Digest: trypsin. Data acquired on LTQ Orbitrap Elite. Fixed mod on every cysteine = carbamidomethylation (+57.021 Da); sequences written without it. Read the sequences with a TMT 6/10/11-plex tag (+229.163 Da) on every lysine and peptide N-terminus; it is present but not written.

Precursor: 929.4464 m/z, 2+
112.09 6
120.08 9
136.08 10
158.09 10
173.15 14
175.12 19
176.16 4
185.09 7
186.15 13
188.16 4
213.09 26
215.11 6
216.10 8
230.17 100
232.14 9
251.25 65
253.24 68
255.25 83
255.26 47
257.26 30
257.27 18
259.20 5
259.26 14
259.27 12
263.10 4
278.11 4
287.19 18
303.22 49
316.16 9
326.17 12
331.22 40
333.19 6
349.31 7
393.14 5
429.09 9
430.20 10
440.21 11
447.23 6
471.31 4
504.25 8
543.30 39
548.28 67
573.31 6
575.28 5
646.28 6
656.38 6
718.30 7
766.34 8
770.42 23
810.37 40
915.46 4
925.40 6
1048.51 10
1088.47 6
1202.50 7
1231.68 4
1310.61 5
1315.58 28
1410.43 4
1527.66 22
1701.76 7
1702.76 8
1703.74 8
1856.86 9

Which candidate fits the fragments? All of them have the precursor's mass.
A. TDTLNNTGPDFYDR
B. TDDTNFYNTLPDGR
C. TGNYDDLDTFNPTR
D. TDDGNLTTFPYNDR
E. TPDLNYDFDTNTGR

The answer is E.

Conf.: 0.99
Matched peaks: 230.17 cleaved tag | 548.28 y5 | 303.22 a1 | 331.22 b1 | 810.37 y7 | 543.30 b3 | 1315.58 y11 | 770.42 b5 | 1527.66 y13 | 175.12 y1 | 326.17 internal PDL | 440.21 internal PDLN | 430.20 y4-NH3 | 1048.51 b7 | 158.09 y1-NH3 | 136.08 Y immonium | 232.14 y2 | 316.16 y3-NH3 | 120.08 F immonium | 1202.50 y10 | 718.30 internal PDLNYD | 215.11 y2-NH3 | 925.40 y8 | 1088.47 y9 | 333.19 y3 | 112.09 R-NH3 immonium | 656.38 b4 | 447.23 y4 | 646.28 y6-NH3 | 393.14 internal NYD | 1310.61 b9